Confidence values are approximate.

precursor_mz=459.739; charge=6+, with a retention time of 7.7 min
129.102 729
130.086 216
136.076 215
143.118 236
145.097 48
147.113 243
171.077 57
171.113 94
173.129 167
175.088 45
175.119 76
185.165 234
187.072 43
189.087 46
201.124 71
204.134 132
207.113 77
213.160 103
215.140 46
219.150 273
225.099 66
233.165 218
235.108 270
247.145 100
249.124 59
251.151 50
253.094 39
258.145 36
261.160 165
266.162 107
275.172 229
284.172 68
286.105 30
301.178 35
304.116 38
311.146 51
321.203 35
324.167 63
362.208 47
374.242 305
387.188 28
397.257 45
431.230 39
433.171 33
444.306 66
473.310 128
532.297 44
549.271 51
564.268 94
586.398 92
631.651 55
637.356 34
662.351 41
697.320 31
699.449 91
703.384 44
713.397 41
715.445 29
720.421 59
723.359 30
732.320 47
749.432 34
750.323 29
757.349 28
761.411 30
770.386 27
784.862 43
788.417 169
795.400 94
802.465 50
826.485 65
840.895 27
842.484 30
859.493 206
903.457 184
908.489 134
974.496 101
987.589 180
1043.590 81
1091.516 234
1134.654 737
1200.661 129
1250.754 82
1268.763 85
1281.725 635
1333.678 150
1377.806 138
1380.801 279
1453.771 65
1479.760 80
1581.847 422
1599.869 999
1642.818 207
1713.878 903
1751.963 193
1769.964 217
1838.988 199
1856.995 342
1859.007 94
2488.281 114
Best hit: IFTSDADFSGITDDHKLAVSHVIHK
Probability correct: 99%
Modifications: none | Molecular formula: C123H189N33O39 | Bond coverage: 12 of 24 | Neutral mass: 2752.390 Da | Order taken from the database: I1-F2, S4-D5, A6-D7, G10-I11, T12-D14, H15-V19, S20-V22
Peak labels: {"y1-H2O": 129.102, "y1-NH3": 130.086, "y1": 147.113, "a2": 233.165, "int. SGI": 258.145, "b2": 261.160, "y2-H2O": 266.162, "y2": 284.172, "int. TSD-H2O": 286.105, "int. TSD": 304.116, "int. VSH": 324.167, "b3": 362.208, "int. GITD": 387.188, "y3": 397.257, "b4-H2O": 431.230, "b5": 564.268, "y6-NH3": 703.384, "y6": 720.421, "b7-H2O": 732.320, "b7": 750.323, "y7-NH3": 802.465, "y11-H2O": 1250.754, "y11": 1268.763, "y14-H2O": 1581.847, "y14": 1599.869, "y16-H2O": 1751.963, "y16": 1769.964, "y17-H2O": 1838.988, "y17": 1856.995}

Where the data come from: Protein cleavage by trypsin. Measured on Q Exactive.